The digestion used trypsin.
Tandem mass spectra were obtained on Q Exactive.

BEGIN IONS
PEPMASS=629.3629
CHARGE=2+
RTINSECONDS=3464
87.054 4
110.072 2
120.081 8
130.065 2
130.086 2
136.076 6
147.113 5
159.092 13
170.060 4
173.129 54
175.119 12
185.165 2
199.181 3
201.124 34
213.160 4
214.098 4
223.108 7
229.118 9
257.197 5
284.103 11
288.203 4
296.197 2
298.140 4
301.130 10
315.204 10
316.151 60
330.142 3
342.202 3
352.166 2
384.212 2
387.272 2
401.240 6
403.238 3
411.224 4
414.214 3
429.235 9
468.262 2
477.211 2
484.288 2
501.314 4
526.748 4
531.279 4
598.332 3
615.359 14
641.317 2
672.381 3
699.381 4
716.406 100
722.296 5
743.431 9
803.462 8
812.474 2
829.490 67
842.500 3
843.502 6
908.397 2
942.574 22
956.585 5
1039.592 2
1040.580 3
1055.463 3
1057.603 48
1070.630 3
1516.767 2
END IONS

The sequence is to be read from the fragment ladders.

The precursor sits at m/z 629.3629 with charge 2+, so the neutral mass is 1256.711 Da.

With water plus a proton (19.018) as the starting point, the y ladder from the C-terminus reads:
y1 175.119: +156.101 = R
y2 288.203: +113.084 = L/I
y3 387.272: +99.069 = V
y4 501.314: +114.042 = N
y5 615.359: +114.045 = N
y6 716.406: +101.047 = T
y7 829.490: +113.084 = L/I
y8 942.574: +113.084 = L/I
y9 1057.603: +115.029 = D
Taking the last y ion from MH+ leaves 200.12 = a gap that could be L/I + S, or T + V

b ions read from the N-terminal end; the starting point is a proton (1.007):
b2 201.124: +200.117 = a gap that could be L/I + S, or T + V
b3 316.151: +115.027 = D
b4 429.235: +113.084 = L/I

Together the steps give <200.117>DLLTNNVLR, with each open stretch written as its mass. Mass does not tell L from I, so L stands for either.

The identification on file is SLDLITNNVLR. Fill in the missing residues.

SL accounts for the 200.117 gap (calc. 200.116).
Its calculated mass is 1256.709 Da, and the precursor gives 1256.711.

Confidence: 0.99
Peaks accounted for: {"87.054": "N immonium", "173.129": "a(2)", "175.119": "y(1)", "185.165": "int. VL-CO", "201.124": "b(2)", "213.160": "int. VL", "229.118": "int. LD", "288.203": "y(2)", "298.140": "b(3)-H2O", "316.151": "b(3)", "330.142": "int. TNN", "342.202": "int. LDL", "387.272": "y(3)", "401.240": "a(4)", "411.224": "b(4)-H2O", "429.235": "b(4)", "484.288": "y(4)-NH3", "501.314": "y(4)", "598.332": "y(5)-NH3", "615.359": "y(5)", "699.381": "y(6)-NH3", "716.406": "y(6)", "829.490": "y(7)", "942.574": "y(8)", "1039.592": "y(9)-H2O", "1040.580": "y(9)-NH3", "1057.603": "y(9)"}